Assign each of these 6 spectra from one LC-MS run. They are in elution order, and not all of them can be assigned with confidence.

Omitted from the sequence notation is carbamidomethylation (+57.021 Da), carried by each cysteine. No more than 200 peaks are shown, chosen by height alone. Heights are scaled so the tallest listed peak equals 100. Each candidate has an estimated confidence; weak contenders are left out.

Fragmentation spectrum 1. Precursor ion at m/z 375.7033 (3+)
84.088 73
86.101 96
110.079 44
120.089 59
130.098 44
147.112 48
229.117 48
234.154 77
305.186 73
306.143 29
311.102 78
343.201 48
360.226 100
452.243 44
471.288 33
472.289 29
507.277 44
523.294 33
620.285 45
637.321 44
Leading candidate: none found

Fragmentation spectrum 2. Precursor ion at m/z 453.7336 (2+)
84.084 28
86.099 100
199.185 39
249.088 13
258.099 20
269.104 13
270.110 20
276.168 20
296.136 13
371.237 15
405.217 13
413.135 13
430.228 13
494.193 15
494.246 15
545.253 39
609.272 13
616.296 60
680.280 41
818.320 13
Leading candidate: no confident match

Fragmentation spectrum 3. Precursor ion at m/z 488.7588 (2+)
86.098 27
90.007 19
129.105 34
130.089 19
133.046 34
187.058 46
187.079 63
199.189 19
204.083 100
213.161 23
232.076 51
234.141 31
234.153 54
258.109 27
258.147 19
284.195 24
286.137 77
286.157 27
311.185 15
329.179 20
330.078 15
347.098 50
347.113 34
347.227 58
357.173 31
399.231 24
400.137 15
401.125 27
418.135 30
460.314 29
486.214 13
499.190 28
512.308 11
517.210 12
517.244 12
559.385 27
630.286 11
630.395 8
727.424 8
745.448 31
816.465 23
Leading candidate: unknown

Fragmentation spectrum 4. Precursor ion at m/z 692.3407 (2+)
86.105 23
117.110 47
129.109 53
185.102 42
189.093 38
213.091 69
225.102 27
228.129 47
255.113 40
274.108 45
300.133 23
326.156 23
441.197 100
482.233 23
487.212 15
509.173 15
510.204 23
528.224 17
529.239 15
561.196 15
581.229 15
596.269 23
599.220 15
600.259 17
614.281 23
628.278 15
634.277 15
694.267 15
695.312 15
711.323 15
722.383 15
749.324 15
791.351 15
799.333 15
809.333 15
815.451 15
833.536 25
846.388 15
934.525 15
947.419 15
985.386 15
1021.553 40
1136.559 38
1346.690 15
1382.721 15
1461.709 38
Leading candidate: no peptide assigned

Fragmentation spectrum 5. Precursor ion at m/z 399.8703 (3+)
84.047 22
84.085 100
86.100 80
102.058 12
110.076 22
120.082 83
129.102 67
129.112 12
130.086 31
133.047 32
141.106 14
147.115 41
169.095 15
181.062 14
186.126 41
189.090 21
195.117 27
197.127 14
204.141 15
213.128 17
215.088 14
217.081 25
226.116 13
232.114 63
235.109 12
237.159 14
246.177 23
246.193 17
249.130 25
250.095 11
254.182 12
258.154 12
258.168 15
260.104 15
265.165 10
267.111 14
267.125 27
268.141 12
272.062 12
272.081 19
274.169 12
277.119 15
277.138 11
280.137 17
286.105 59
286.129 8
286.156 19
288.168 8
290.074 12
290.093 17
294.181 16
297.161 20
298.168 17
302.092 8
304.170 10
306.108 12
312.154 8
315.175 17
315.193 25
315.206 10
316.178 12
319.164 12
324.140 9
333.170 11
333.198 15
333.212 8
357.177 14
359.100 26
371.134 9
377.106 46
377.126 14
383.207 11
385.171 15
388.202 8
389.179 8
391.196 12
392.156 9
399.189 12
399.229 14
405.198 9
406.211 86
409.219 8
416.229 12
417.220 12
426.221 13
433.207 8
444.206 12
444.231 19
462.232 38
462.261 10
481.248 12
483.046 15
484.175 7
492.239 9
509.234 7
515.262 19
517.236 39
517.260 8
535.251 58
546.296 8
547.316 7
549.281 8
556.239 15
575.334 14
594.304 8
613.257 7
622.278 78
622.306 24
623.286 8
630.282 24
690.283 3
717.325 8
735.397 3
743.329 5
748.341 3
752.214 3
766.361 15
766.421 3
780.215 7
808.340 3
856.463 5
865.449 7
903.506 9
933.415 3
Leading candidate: GKFEISECVK selected as M+1 (confidence 90%)
Peak labels: 147.115 -> y1+ +K | 246.177 -> y2+ +V | 406.211 -> y3+ +C | 535.251 -> y4+ +E | 622.278 -> y5+ +S | 186.126 -> b2+ +GK | 333.198 -> b3+ +F | 462.232 -> b4+ +E | 288.168 -> b5++ +I | 129.102 -> y1-H2O+ | 130.086 -> y1-NH3+ | 388.202 -> y3-H2O+ | 389.179 -> y3-NH3+ | 517.236 -> y4-H2O+ | 169.095 -> b2-NH3+ | 315.175 -> b3-H2O+ | 444.231 -> b4-H2O+ | 933.415 -> b8-H2O+ | 120.082 -> imm(F) | 623.286 -> y5+ iso1

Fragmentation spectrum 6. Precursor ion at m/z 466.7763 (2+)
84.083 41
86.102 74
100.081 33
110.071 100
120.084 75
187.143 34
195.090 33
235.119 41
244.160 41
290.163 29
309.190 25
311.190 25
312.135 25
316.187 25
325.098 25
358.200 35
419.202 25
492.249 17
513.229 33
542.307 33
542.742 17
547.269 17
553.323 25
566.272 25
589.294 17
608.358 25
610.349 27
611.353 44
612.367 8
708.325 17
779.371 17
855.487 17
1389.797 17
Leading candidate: none found

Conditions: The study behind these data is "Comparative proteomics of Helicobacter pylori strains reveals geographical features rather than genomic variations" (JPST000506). The digesting enzyme was trypsin.